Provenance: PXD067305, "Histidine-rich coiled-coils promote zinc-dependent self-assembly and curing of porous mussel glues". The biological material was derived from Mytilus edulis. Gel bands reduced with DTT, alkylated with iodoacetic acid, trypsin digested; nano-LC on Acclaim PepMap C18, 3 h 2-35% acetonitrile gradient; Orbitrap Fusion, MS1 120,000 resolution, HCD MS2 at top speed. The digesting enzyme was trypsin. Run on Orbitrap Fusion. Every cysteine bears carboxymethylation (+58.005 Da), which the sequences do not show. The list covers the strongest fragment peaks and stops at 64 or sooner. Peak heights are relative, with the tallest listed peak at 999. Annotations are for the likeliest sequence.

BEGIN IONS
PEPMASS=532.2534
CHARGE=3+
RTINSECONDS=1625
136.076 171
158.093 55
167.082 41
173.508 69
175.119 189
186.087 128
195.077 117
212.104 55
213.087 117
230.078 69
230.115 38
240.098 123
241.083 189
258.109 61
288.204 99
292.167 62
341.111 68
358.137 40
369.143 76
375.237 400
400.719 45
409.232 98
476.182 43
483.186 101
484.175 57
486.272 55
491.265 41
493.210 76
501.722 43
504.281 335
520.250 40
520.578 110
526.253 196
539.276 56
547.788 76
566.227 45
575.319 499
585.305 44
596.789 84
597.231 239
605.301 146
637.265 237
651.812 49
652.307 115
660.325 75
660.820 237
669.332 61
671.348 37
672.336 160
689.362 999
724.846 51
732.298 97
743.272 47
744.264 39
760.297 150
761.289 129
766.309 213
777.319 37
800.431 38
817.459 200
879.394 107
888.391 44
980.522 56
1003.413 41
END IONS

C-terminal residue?
Residue: arginine (R).

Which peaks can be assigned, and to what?
y1 +R 175.119; y2 +L 288.204; y3 +S 375.237; y4 +E 504.281; y5 +A 575.319; y6 +N 689.362; y7 +K 817.459; y7(2+) 409.232; y8 +Y 980.522; y9(2+) +N 547.788; y10(2+) +D 605.301; y11(2+) +Q 669.332; b2 +QE 258.109; y1-NH3 158.093; y4-H2O 486.272; y6-H2O 671.348; y6-NH3 672.336; y7-NH3 800.431; y7-NH3(2+) 400.719; y9-NH3(2+) 539.276; y10-NH3(2+) 596.789; y11-H2O(2+) 660.325; y11-NH3(2+) 660.820; y12-H2O(2+) 724.846; b2-H2O 240.098; b2-NH3 241.083; b3-NH3 369.143; b4-H2O 483.186; b4-NH3 484.175; b5-H2O 597.231; b6-H2O 760.297; b7-H2O 888.391; b8-NH3 1003.413; b8-H2O(2+) 501.722; a2 230.115; precursor-H2O(3+) 526.253; internal NA 186.087; internal DN 230.078; internal YK 292.167; internal QDN 358.137; immonium Y 136.076

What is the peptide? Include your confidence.
QEQDNYKNAESLR (prob. 0.99)

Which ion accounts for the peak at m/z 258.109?
The peak at m/z 258.109 belongs to b2, i.e. the first 2 residues (QE), charge 1+.